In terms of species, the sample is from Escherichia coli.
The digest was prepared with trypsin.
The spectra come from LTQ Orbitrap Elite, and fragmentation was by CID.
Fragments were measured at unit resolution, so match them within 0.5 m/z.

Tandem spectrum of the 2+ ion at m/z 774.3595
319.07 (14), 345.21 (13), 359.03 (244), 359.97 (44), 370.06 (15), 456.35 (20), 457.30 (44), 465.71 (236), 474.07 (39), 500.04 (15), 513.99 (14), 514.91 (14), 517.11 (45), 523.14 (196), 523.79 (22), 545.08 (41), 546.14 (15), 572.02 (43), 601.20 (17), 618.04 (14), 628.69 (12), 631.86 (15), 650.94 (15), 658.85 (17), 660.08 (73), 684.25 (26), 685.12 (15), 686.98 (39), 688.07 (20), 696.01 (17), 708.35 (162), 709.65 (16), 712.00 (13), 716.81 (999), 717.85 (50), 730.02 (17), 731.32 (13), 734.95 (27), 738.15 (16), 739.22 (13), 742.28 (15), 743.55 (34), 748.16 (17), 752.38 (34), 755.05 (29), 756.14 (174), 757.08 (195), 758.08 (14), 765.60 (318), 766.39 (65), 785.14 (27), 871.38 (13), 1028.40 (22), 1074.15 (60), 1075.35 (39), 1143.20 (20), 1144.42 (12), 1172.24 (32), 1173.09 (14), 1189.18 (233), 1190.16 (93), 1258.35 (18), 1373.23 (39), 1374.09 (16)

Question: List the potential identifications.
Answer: DNGTDDQTRADIAR
How sure: secure
Runners-up: none

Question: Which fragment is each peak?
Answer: 359.03 -> y3, 474.07 -> y4, 545.08 -> y5, 465.71 -> y8 2+, 523.14 -> y9 2+, 716.81 -> y13 2+, 1074.15 -> b10, 1189.18 -> b11, 1373.23 -> b13, 684.25 -> y6-NH3, 785.14 -> y7-NH3, 1028.40 -> y9-NH3, 1172.24 -> b11-NH3, 765.60 -> prec-H2O 2+, 546.14 -> y5 13C, 685.12 -> y6-NH3 13C, 1173.09 -> b11-NH3 13C, 1190.16 -> b11 13C, 1374.09 -> b13 13C

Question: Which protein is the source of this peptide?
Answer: tRNA N6-adenosine threonylcarbamoyltransferase (tsaD, Q8XBK3), residues 224 to 237.